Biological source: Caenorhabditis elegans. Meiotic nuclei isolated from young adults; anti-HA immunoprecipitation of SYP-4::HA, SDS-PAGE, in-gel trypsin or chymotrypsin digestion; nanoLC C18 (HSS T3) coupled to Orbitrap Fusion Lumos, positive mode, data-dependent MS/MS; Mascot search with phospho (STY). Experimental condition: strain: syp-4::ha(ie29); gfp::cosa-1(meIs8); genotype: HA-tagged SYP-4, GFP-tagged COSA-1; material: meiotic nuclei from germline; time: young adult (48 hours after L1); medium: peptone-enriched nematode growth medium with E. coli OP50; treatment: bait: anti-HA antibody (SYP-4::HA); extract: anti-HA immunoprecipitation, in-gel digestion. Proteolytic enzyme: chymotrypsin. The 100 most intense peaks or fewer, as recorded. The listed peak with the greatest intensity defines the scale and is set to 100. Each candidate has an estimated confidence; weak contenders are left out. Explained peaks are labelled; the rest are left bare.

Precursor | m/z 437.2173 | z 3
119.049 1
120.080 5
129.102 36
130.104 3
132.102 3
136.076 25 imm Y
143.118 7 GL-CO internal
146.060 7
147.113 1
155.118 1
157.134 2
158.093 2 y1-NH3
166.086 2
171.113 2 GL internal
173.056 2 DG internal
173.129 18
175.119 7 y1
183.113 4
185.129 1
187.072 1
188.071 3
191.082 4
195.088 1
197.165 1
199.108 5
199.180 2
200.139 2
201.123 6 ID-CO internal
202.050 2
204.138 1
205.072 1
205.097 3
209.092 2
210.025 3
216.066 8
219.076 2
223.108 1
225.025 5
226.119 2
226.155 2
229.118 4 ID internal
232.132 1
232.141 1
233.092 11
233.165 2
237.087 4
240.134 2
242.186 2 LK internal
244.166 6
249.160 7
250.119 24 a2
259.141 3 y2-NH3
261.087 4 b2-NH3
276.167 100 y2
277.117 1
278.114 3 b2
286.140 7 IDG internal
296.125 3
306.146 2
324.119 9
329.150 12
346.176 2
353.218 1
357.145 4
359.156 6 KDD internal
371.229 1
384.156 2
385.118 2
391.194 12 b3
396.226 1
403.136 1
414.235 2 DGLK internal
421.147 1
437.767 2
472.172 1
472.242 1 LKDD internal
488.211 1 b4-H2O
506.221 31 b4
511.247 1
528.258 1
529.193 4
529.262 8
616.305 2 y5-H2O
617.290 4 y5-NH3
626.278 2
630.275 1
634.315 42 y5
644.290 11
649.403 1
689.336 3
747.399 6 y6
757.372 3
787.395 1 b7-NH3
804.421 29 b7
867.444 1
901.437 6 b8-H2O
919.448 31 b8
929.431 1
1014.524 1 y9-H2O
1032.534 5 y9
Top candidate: NYIDGLKDDTR 0.99
Mods: none; Chemical formula: C55H88N16O21; Calculated mass: 1308.6310 Da; Precursor mass error: -0.7 ppm; Bonds covered: 9 of 10; Source protein: NADH dehydrogenase [ubiquinone] 1 alpha subcomplex subunit 10, mitochondrial (nuo-4, Q21233)